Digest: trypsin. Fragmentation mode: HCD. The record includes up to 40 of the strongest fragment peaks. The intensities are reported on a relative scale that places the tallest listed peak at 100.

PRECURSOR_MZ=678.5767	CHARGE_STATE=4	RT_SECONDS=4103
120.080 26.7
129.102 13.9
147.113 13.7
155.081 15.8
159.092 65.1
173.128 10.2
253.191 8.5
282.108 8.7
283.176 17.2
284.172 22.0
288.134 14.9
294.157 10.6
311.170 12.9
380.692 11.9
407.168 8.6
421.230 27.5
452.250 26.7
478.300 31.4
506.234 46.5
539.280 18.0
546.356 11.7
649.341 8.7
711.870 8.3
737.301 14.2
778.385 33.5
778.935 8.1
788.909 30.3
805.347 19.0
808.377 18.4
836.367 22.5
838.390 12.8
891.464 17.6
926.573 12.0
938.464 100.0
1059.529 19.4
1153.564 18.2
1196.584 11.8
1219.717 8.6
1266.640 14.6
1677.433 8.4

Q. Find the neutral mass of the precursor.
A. Evaluating 4 × (m/z − 1.00728) gives 2710.278 Da.

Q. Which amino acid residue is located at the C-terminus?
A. K = lysine.

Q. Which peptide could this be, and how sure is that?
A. (+43.01)-TWPDHGVPSDPGGVLDFLEEVHHK
Est. probability: 99%
Other candidates: n/a

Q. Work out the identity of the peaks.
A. y1 at 147.11, y2 at 284.17, y3 at 421.23, y5 at 649.34, y6 at 778.39, y7 at 891.46, y9 at 1153.56, y10 at 1266.64, y12^2+ at 711.87, y14^2+ at 788.91, y17^2+ at 938.46, b6 at 737.30, b7 at 836.37, y1-H2O at 129.10, y6-H2O^2+ at 380.69, a7 at 808.38, internal PG at 155.08, internal HGV at 294.16, internal PGGV at 311.17, internal PDHG at 407.17, internal PDHGV at 506.23, internal PGGVLD at 539.28, imm F at 120.08, imm W at 159.09

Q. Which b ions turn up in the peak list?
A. b6 and b7.